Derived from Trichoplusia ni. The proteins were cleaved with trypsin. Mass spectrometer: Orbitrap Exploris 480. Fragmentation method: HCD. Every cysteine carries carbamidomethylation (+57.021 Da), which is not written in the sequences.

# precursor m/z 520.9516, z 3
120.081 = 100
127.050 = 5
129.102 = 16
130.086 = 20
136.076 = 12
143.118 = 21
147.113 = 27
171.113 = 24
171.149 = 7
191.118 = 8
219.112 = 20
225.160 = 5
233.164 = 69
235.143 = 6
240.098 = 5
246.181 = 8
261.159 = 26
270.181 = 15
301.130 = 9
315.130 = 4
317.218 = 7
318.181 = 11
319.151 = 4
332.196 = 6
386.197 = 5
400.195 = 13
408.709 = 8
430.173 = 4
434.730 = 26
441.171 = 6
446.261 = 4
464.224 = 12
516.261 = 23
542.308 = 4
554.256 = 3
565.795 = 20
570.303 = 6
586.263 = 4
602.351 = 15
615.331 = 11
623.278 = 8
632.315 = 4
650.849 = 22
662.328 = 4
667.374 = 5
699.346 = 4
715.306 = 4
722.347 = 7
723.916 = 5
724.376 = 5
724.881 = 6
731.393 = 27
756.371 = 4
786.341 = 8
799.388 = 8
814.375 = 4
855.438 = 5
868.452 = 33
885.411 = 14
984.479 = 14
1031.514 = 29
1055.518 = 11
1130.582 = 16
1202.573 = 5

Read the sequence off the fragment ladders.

From precursor m/z 520.9516 and charge 3+, the neutral mass comes to 1559.833 Da.

y ladder from the C-terminus, baseline water + proton = 19.018:
y1 147.113: +128.095 = K
y2 246.181: +99.068 = V
y3 317.218: +71.037 = A
y4 446.261: +129.043 = E
y(n) 602.351: +156.090 = maybe R, or G + V; order not shown
y(n) 731.393: +129.042 = E
y(n) 868.452: +137.059 = H
y(n) 1031.514: +163.062 = Y
y(n) 1130.582: +99.068 = V
The whole peptide (MH+) lies 430.26 above the last y ion, matching a gap, not read here

b series, read from the N-terminus, beginning at a proton (1.007):
b2 261.159: +260.152 = maybe F + L/I; order not shown
b3 332.196: +71.037 = A

Joining the ladders at b 332.196 and y 1130.582: 99.07 = V

Result: [gap 260.152]AVVYHE[gap 156.090]EAVK, incomplete where a mass is shown.

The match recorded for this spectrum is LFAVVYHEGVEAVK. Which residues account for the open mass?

260.152: LF, 260.152 by calculation
156.090: GV, 156.090 by calculation
Calculated mass 1559.835 Da; observed 1559.833 Da.

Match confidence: 99%
Labelled peaks: {"120.081": "Imm-F", "129.102": "y1-H2O", "130.086": "y1-NH3", "136.076": "Imm-Y", "143.118": "internal-AV-CO", "147.113": "y1", "171.113": "internal-AV", "191.118": "internal-FA-CO", "219.112": "internal-FA", "233.164": "a2", "246.181": "y2", "261.159": "b2", "270.181": "internal-AVV", "301.130": "internal-YH", "317.218": "y3", "318.181": "internal-FAV", "332.196": "b3", "400.195": "internal-VYH", "430.173": "internal-YHE", "434.730": "y8^2+", "446.261": "y4", "516.261": "y9^2+", "565.795": "y10^2+", "602.351": "y6", "615.331": "y11^2+", "650.849": "y12^2+", "724.376": "y13^2+", "724.881": "y13^2+ iso1", "731.393": "y7", "868.452": "y8", "1031.514": "y9", "1130.582": "y10"}